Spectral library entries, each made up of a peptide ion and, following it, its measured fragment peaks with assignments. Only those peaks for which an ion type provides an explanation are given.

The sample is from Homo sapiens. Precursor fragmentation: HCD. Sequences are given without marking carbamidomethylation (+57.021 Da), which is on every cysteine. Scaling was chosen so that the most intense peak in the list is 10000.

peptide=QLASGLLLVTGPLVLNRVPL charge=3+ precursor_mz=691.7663
197.128 <911> <internal VP>;
201.123 <327> <internal VT>;
211.144 <1437> <y2-H2O+>;
214.155 <892> <a2+>;
229.154 <10000> <y2+>;
242.149 <779> <b2+>;
268.166 <546> <internal GPL>;
296.161 <336> <b3-NH3+>;
310.212 <827> <y3-H2O+>;
313.188 <638> <b3+>;
369.213 <275> <internal TGPL>;
384.235 <300> <internal LNR>;
423.296 <327> <internal PLVL>;
440.213 <908> <b5-NH3+>;
483.302 <663> <internal VLNR>;
484.317 <930> <y4+>;
510.832 <815> <y9++>;
552.310 <314> <b6-H2O+>;
553.295 <1569> <b6-NH3+>;
570.326 <1190> <b6+>;
598.369 <2439> <y5+>;
655.417 <316> <a7+>;
665.409 <2151> <b7-H2O+>;
666.383 <2288> <b7-NH3+>;
683.411 <2812> <b7+>;
686.086 <1210> <parent-NH3+++>;
693.439 <616> <internal PLVLNR>;
711.451 <4707> <y6+>;
778.482 <1704> <b8-H2O+>;
796.497 <2527> <b8+>;
810.521 <2605> <y7+>;
877.550 <524> <b9-H2O+>;
895.558 <736> <b9+>;
923.597 <941> <y8+>;
1020.652 <3794> <y9+>;
1035.611 <335> <b11-H2O+>;
1053.626 <282> <b11+>;
1077.673 <2491> <y10+>;
1178.724 <2991> <y11+>
Confidence in the match: 99%